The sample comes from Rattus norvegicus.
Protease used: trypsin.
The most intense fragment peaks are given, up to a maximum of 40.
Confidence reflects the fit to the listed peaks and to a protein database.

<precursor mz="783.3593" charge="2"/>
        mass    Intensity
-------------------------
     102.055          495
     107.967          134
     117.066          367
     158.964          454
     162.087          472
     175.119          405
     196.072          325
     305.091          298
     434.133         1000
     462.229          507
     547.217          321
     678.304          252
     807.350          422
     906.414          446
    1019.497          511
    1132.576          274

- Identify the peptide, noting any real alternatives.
    [Carbamidomethyl]-SC[Carbamidomethyl]EILVETDASER, high, 85%

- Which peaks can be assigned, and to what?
  - b3+, 434.133
- y9+, 1019.497
- y4+, 462.229
- Imm-E, 102.055
- y8+, 906.414
- y7+, 807.350
- y1+, 175.119
- a1+, 117.066
- b4+, 547.217
- b2+, 305.091
- y10+, 1132.576
- y6+, 678.304

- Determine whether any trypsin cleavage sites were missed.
  The peptide contains none.

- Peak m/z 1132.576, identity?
  The peak at m/z 1132.576 belongs to y10+, i.e. the last 10 residues (ILVETDASER), charge 1+.